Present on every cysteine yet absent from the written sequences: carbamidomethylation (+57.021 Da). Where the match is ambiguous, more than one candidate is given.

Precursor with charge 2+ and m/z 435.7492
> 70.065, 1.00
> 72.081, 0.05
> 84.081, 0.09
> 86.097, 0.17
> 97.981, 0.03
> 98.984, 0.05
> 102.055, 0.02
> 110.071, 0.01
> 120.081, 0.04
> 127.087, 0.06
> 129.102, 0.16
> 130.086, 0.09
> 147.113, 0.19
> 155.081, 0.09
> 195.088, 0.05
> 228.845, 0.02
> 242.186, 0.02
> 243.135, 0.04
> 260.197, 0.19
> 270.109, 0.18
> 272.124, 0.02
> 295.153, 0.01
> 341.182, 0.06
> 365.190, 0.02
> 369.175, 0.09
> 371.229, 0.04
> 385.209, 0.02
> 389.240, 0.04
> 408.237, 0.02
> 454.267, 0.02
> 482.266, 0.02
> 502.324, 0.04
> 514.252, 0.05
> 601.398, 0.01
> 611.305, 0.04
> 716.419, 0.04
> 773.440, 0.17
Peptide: PGDVLELK
Probability: 0.99
Elemental formula: C39H67N9O13; Calculated monoisotopic mass: 869.4858 Da; Precursor mass error: -2.3 ppm; Backbone bonds with an ion: 7 of 7; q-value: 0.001; Protein match: Pyruvate carboxylase 1 (pyc-1, O17732); Position in protein: 1113-1120; Organism: Caenorhabditis elegans; Observed mass: 869.484 Da; Peptide ends: one end was not made by the enzyme; Stretches of unproven order: none
Assignments: 70.065 = Imm-P, 72.081 = Imm-V, 84.081 = Imm-K-NH3, 86.097 = Imm-L/I, 102.055 = Imm-E, 127.087 = a2+, 129.102 = y1-H2O+, 130.086 = y1-NH3+, 147.113 = y1+, 155.081 = b2+, 242.186 = y2-H2O+, 243.135 = int(LE), 260.197 = y2+, 270.109 = b3+, 272.124 = int(GDV), 341.182 = a4+, 369.175 = b4+, 371.229 = y3-H2O+, 385.209 = int(GDVL), 389.240 = y3+, 454.267 = a5+, 482.266 = b5+, 502.324 = y4+, 601.398 = y5+, 611.305 = b6+, 716.419 = y6+, 773.440 = y7+

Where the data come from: The sample comes from Caenorhabditis elegans. Recorded for this sample: material: whole animals, neuronal proteins labelled by TurboID; genotype: pan-neuronal pkc-1(A160E) gain of function; pan-neuronal TurboID; time: young adult; extract: streptavidin-enriched proteins, total peptides. Proteins were subjected to digestion with trypsin. For these measurements the instrument was Q Exactive HF and fragmentation was done by HCD.